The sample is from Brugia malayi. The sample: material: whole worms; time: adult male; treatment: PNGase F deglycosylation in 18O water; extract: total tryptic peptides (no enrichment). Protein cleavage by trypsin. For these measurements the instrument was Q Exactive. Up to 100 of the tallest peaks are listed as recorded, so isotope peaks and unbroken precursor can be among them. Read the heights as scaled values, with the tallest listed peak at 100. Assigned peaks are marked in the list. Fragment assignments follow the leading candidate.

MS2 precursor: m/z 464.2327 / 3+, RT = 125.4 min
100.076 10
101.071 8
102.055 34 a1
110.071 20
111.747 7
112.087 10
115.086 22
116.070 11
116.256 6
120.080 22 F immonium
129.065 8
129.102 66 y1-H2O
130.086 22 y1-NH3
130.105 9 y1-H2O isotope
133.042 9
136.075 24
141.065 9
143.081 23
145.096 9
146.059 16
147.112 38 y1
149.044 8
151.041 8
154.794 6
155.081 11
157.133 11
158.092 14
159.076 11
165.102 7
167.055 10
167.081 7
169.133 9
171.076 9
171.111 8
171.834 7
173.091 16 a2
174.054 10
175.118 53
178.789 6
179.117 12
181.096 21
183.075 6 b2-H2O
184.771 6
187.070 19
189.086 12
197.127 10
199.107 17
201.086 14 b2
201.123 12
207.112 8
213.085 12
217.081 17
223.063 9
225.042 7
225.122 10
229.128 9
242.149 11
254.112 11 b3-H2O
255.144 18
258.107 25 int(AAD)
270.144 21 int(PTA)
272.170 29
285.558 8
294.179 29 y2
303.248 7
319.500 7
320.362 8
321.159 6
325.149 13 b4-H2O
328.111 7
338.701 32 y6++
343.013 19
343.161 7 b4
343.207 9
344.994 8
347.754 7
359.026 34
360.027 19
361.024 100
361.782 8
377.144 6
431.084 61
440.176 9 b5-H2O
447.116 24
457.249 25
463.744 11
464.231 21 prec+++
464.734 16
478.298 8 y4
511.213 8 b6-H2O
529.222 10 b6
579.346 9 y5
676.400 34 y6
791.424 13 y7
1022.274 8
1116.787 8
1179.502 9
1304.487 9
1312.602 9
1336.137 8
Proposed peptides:
  EAAADAADPTAIFK - 99%
Precursor error: -1.0 ppm
Intensity explained: 31%
Backbone bonds with an ion: 9 of 13
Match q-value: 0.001
Neutral mass: 1389.676 Da